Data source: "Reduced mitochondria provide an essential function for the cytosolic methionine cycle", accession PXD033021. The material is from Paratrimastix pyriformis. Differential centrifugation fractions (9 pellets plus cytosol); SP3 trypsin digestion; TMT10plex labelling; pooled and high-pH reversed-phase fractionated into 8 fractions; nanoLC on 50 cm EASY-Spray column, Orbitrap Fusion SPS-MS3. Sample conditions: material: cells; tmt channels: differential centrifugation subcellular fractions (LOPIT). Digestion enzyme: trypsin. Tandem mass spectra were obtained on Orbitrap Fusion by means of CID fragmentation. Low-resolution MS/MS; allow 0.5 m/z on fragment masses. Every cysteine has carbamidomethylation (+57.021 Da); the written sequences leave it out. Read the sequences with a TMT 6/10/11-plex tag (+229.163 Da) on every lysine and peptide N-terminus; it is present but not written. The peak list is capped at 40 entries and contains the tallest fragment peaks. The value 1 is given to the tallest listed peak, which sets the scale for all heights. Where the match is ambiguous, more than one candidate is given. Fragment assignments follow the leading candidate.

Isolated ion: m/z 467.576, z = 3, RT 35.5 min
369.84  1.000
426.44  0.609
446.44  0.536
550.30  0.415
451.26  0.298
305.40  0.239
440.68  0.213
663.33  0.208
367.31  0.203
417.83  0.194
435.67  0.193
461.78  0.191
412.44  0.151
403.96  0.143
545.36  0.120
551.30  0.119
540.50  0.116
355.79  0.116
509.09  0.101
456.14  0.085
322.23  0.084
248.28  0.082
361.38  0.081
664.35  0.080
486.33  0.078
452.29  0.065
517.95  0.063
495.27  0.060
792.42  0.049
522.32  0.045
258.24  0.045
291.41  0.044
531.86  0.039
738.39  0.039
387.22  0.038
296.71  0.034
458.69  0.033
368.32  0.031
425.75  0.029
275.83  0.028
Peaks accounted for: 322.23: y2+; 451.26: y3+; 550.30: y4+; 275.83: y4++; 663.33: y5+; 792.42: y6+; 517.95: y8++; 367.31: b1+; 495.27: b2+; 248.28: b2++; 305.40: b3++; 738.39: b4+; 369.84: b4++; 426.44: b5++; 540.50: b7++; 461.78: parent-H2O+++; 368.32: b1+ isotope; 452.29: y3+ isotope; 551.30: y4+ isotope; 664.35: y5+ isotope
Putative peptide: HQNELVEM(+15.99)R (confident)
Modified residues: oxidation on M8 | Backbone bonds with an ion: 7 of 8 | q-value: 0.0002 | Protein match: V-type proton ATPase subunit a (PAPYR_10425, A0ABQ8U8U1) | Location: 124-132 | Protein's organism: Paratrimastix pyriformis | Measured neutral mass: 1399.706 Da | Order not fixed by the main ion series: M8-R9